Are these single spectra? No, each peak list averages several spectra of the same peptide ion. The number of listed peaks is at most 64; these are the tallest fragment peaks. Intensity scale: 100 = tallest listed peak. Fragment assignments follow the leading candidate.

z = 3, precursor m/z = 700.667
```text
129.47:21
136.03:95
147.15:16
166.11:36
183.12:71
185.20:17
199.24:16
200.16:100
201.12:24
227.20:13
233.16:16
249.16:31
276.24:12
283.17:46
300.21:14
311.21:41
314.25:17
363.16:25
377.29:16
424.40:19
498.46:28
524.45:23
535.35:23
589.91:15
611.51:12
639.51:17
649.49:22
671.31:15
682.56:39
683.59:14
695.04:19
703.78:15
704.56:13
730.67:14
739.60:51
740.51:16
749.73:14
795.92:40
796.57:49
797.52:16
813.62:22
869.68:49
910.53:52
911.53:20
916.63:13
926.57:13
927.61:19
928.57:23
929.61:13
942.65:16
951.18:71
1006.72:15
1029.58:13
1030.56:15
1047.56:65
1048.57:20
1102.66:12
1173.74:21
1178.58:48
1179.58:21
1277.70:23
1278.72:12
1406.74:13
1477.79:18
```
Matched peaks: 136.03: imm(Y); 147.15: y1+; 183.12: b2-NH3+; 200.16: b2+; 276.24: y2+; 363.16: b3+; 377.29: y3+; 524.45: y9++; 535.35: y5+; 589.91: y10++; 639.51: y11++; 649.49: y6+; 703.78: y12++; 739.60: y13++; 795.92: y14++; 869.68: y15++; 910.53: y8+; 911.53: y8+ iso1; 951.18: y16++; 1029.58: y9-H2O+; 1030.56: y9-NH3+; 1047.56: y9+; 1048.57: y9+ iso1; 1178.58: y10+; 1179.58: y10+ iso1; 1277.70: y11+; 1278.72: y11+ iso1; 1406.74: y12+; 1477.79: y13+
Peptide call: AQYFLAEVMHNFNGTTEK 0.99
Modifications: none | Elemental formula: C94H138N24O29S | Matched intensity: 57% | Backbone bonds with an ion: 14 of 17

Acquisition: The specimen is from Zea mays. The fragmentation method was HCD. MS2 resolution: low (0.5 m/z tolerance).